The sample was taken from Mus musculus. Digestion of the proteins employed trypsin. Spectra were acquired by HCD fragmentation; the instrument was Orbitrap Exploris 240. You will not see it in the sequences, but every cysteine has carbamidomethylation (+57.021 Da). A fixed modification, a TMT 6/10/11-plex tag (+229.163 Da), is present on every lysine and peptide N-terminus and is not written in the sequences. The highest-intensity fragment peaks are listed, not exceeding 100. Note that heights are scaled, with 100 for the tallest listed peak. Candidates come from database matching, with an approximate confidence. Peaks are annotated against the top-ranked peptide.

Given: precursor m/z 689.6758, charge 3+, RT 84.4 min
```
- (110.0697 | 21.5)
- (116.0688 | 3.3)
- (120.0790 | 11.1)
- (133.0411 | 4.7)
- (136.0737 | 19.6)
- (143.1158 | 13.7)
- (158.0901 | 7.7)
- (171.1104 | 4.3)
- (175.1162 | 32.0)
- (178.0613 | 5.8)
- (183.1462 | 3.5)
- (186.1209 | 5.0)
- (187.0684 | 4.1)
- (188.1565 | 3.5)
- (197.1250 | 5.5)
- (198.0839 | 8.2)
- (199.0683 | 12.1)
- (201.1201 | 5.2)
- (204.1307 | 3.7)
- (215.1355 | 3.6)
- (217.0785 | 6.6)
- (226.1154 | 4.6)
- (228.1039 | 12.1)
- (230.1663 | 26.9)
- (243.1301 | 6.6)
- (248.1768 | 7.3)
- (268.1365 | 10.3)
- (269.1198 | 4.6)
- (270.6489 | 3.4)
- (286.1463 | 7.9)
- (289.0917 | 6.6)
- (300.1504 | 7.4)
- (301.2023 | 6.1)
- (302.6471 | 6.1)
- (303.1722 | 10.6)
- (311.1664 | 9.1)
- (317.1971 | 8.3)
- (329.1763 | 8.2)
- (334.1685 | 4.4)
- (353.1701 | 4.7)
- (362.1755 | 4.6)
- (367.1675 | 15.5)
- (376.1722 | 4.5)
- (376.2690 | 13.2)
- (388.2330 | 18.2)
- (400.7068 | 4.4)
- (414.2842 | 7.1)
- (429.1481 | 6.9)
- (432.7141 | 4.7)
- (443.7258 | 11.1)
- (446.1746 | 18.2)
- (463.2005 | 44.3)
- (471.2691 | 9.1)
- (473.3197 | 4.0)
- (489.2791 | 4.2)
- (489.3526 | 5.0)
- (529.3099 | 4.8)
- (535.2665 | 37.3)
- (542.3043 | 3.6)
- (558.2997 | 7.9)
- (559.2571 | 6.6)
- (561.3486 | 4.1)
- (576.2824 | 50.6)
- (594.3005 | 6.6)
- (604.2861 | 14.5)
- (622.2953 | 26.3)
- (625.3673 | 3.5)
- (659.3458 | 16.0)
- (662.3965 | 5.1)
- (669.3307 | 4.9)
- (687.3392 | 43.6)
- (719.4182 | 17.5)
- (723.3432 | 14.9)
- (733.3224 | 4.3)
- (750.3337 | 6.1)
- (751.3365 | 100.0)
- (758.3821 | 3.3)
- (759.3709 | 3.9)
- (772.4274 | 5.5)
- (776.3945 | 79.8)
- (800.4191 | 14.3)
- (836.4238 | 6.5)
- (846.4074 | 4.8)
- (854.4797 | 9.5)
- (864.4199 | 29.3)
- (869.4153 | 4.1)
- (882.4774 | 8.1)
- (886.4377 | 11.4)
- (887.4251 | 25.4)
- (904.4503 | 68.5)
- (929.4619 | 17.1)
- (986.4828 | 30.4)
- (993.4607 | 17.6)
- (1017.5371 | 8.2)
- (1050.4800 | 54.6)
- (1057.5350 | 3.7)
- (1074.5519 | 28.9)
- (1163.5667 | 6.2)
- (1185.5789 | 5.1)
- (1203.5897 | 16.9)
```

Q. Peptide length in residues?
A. The peptide has 16 residues.

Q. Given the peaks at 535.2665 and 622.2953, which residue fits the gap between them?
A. The two peaks differ by 87.0288; this matches serine (S), residue mass 87.0320.

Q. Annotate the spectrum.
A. 175.1162 -> y_1, 303.1722 -> y_2, 463.2005 -> y_3, 576.2824 -> y_4, 776.3945 -> y_6, 904.4503 -> y_7, 1017.5371 -> y_8, 1074.5519 -> y_9, 1203.5897 -> y_10, 317.1971 -> b_1, 388.2330 -> b_2, 535.2665 -> b_3, 622.2953 -> b_4, 751.3365 -> b_5, 864.4199 -> b_6, 993.4607 -> b_7, 1050.4800 -> b_8, 1163.5667 -> b_9, 158.0901 -> y_1-NH3, 286.1463 -> y_2-NH3, 446.1746 -> y_3-NH3, 559.2571 -> y_4-NH3, 758.3821 -> y_6-H2O, 759.3709 -> y_6-NH3, 886.4377 -> y_7-H2O, 887.4251 -> y_7-NH3, 443.7258 -> y_7-H2O(2+), 1057.5350 -> y_9-NH3, 1185.5789 -> y_10-H2O, 471.2691 -> b_3-CH4SO, 558.2997 -> b_4-CH4SO, 604.2861 -> b_4-H2O, 687.3392 -> b_5-CH4SO, 733.3224 -> b_5-H2O, 800.4191 -> b_6-CH4SO, 846.4074 -> b_6-H2O, 929.4619 -> b_7-CH4SO, 986.4828 -> b_8-CH4SO, 594.3005 -> a_4, 723.3432 -> a_5, 836.4238 -> a_6, 143.1158 -> GI-CO internal, 171.1104 -> GI internal, 187.0684 -> EG internal, 199.0683 -> SE-H2O internal, 201.1201 -> SL internal, 215.1355 -> EI-CO internal, 217.0785 -> SE internal, 243.1301 -> EI internal, 289.0917 -> CQ internal, 300.1504 -> IEG internal, 311.1664 -> IQS-H2O internal, 329.1763 -> IQS internal, 133.0411 -> imm C(cam), 230.1663 -> tag ion

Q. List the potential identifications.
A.
1. SAM[Oxidation]SEIEGIQSLICQR (confidence 99%)

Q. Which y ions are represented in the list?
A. y1, y2, y3, y4, y6, y7, y8, y9 and y10.